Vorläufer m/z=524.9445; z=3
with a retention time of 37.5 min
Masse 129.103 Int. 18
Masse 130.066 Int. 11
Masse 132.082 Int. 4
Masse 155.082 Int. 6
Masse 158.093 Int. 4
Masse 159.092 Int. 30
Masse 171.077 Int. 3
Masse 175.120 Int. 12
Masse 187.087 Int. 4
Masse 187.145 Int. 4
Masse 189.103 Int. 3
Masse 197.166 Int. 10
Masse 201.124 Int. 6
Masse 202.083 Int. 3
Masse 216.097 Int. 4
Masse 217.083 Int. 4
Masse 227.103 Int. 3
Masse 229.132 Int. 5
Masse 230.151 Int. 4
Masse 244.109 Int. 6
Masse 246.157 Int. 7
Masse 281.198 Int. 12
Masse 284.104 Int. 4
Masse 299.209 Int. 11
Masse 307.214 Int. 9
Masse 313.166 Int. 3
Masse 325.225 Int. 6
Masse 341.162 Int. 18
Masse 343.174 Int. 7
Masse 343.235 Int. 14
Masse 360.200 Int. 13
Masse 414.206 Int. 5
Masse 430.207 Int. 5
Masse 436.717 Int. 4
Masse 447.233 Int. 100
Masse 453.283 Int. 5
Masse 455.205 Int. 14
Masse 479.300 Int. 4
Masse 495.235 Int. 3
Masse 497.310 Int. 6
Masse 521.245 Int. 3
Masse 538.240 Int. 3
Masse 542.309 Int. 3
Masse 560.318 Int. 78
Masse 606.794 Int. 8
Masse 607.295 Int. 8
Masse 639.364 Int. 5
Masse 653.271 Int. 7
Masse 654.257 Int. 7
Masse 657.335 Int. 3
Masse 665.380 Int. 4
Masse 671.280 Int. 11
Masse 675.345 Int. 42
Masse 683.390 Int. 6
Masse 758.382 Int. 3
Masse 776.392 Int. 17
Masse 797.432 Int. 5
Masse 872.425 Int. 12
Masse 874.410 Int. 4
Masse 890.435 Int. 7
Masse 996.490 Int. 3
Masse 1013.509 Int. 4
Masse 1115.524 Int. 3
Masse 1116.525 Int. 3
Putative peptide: KTLPGWNTDISNAR, 0.99
Modified residues: none | Calculated monoisotopic mass: 1571.8056 Da | Mass error: +3.9 ppm | Backbone bonds with an ion: 11 of 13 | From protein: Adenylosuccinate synthetase isozyme 2 (ADSS2, P30520) | Observed mass: 1571.812 Da
Peaks accounted for:
y1 175.12
y2 246.16
y3 360.20
y4 447.23
y5 560.32
y6 675.35
y7 776.39
y8 890.44
b2 230.15
b3 343.24
b5 497.31
b6 683.39
b7 797.43
b9 1013.51
y1-NH3 158.09
y2-NH3 229.13
y3-NH3 343.17
y4-NH3 430.21
y5-H2O 542.31
y6-H2O 657.34
y7-H2O 758.38
y8-H2O 872.43
y8-H2O++ 436.72
y10-H2O 1115.52
y11-H2O++ 606.79
b3-H2O 325.23
b5-H2O 479.30
b6-H2O 665.38
b9-NH3 996.49
internal PG 155.08
internal IS 201.12
internal SN 202.08
internal NT 216.10
internal TD 217.08
internal GW 244.11
internal PGW 341.16
internal PGWN 455.21
internal PGWNTD 671.28
Imm-W 159.09
y11-H2O++ 13C 607.30
y10-H2O 13C 1116.53

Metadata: The analysed material came from Homo sapiens. The peptide ions were fragmented by HCD.